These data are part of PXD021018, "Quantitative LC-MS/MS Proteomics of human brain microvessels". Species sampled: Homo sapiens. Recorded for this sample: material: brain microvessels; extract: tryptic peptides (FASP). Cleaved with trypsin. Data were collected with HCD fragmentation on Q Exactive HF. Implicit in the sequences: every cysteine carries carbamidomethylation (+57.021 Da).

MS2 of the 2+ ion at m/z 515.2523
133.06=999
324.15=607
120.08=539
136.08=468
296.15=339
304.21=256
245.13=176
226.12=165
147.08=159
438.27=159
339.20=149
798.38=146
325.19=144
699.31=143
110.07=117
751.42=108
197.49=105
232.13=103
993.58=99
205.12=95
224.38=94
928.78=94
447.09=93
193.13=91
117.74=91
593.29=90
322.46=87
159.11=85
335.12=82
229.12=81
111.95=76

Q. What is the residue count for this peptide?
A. Its length is 8 residues.

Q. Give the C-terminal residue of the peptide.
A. The residue is asparagine (N).

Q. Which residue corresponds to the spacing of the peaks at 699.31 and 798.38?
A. Between the peaks lies a gap of 99.07, matching valine (V), for which the residue mass is 99.07.

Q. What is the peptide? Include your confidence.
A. HWPFMVVN
Posterior probability: 0.98

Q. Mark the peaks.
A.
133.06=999 [y1+]
324.15=607 [b2+]
120.08=539 [immonium F]
136.08=468 [?]
296.15=339 [a2+]
304.21=256 [?]
245.13=176 [int PF]
226.12=165 [?]
147.08=159 [?]
438.27=159 [?]
339.20=149 [?]
798.38=146 [b6+]
325.19=144 [?]
699.31=143 [b5+]
110.07=117 [immonium H]
751.42=108 [?]
197.49=105 [?]
232.13=103 [y2+]
993.58=99 [?]
205.12=95 [?]
224.38=94 [?]
928.78=94 [?]
447.09=93 [?]
193.13=91 [?]
117.74=91 [?]
593.29=90 [?]
322.46=87 [?]
159.11=85 [?]
335.12=82 [?]
229.12=81 [?]
111.95=76 [?]

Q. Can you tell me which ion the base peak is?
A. The annotation at m/z 133.06 is y1+, which stands for the last residue (N), charge 1+.